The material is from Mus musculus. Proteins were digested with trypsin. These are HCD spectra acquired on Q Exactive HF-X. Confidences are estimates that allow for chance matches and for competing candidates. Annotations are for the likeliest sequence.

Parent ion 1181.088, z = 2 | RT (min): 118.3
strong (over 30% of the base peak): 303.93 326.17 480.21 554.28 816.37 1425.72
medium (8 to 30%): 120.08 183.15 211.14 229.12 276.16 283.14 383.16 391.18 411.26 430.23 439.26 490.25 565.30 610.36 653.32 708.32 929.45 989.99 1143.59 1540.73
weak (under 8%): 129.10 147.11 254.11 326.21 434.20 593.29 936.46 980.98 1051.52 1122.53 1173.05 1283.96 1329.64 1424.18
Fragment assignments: y1 +K 147.11, y2 +E 276.16, y3 +D 391.18, y4 +V 490.25, y5 +Y 653.32, y6 +Y 816.37, y7 +I 929.45, y9 +TL 1143.59, y12 +PGQ 1425.72, y13 +D 1540.73, y17^2+ 989.99, b3 +VN(-17.03)G 254.11, b4 +E 383.16, b5 +P 480.21, b6 +L 593.29, b7 +D 708.32, y1-18 129.10, y17-18^2+ 980.98, y20-18^2+ 1122.53, internal PL-28 183.15, internal PL 211.14, internal LD 229.12, internal PGQ 283.14, internal PLD 326.17, internal PLDL 439.26, internal PLDLD 554.28, internal PGQTLI 610.36
Proposed peptides: {"VN(-17.03)GEPLDLDPGQTLIYYVDEK": 0.40}
Precursor neutral mass: 2360.161 Da